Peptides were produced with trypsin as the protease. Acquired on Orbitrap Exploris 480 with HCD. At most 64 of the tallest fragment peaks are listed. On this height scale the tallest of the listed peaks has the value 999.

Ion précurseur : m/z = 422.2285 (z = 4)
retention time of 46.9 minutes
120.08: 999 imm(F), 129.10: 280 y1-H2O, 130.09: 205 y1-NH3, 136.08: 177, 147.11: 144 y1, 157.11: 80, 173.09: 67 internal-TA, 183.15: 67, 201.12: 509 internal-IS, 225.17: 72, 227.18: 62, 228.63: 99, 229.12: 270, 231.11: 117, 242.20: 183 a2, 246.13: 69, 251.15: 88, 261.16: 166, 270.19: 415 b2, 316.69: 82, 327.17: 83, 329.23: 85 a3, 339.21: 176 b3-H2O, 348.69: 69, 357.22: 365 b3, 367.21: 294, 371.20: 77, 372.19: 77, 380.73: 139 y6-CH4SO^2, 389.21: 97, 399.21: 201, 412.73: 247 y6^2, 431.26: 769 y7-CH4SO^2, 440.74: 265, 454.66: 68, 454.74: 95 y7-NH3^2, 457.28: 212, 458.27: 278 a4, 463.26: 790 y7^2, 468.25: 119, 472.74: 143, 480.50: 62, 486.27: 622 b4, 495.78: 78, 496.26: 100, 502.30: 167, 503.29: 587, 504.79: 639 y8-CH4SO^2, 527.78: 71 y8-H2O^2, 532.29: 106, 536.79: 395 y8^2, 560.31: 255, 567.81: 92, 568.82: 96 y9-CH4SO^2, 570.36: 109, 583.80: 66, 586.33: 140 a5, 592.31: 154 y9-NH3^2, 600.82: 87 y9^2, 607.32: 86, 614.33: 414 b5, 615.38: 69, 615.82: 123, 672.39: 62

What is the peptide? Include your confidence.
- RISEQFTAM[Oxidation]FRRK, confident